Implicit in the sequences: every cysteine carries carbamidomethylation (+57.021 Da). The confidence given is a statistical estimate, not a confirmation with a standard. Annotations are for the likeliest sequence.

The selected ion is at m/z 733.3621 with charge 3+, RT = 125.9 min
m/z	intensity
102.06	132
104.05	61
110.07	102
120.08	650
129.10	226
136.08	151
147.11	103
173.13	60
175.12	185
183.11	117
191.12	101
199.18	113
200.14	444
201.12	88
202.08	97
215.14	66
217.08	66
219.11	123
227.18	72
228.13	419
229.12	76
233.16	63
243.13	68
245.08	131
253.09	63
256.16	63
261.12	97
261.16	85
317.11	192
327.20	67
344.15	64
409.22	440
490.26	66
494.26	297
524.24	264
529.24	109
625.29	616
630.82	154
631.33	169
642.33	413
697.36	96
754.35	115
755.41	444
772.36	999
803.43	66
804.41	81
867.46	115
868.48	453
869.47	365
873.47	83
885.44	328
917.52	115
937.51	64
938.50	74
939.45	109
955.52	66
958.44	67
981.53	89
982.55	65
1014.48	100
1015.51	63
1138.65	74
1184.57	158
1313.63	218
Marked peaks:
m/z 175.12: y1 +R
m/z 409.22: y3 +SF
m/z 524.24: y4 +D
m/z 625.29: y5 +T
m/z 772.36: y6 +F
m/z 885.44: y7 +L
m/z 1014.48: y8 +E
m/z 227.18: b2 +II
m/z 642.33: b5 +YHD
m/z 755.41: b6 +I
m/z 868.48: b7 +I
m/z 955.52: b8 +S
m/z 1184.57: b10 +ND
m/z 1313.63: b11 +E
m/z 754.35: y6-H2O
m/z 937.51: b8-H2O
m/z 199.18: a2
m/z 173.13: internal IS-CO
m/z 183.11: internal IS-H2O
m/z 201.12: internal IS
m/z 202.08: internal SN
m/z 215.14: internal EL-CO
m/z 217.08: internal TD
m/z 229.12: internal DI
m/z 233.16: internal LF-CO
m/z 243.13: internal EL
m/z 245.08: internal DE
m/z 253.09: internal HD
m/z 261.16: internal LF
m/z 317.11: internal SND
m/z 529.24: internal IYHD
m/z 102.06: Imm-E
m/z 110.07: Imm-H
m/z 120.08: Imm-F
m/z 136.08: Imm-Y
Candidate peptides:
1) IIYHDIISNDELFTDSFR (99%)
Error: -2.1 ppm; Matched intensity: 65%; Cleavages seen: 12 of 17; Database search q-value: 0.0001; Protein: TCTP domain-containing protein (DPMN_139283, A0A9D4G983); Residues: 2-19; Order not fixed by the main ion series: Y3-D5, N9-D10, S16-F17

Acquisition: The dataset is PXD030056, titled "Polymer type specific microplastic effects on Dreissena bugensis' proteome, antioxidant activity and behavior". The sample was prepared from Dreissena rostriformis bugensis. Recorded for this sample: material: digestive gland. For digestion, trypsin was used. Measurements were performed with Q Exactive HF-X as the instrument.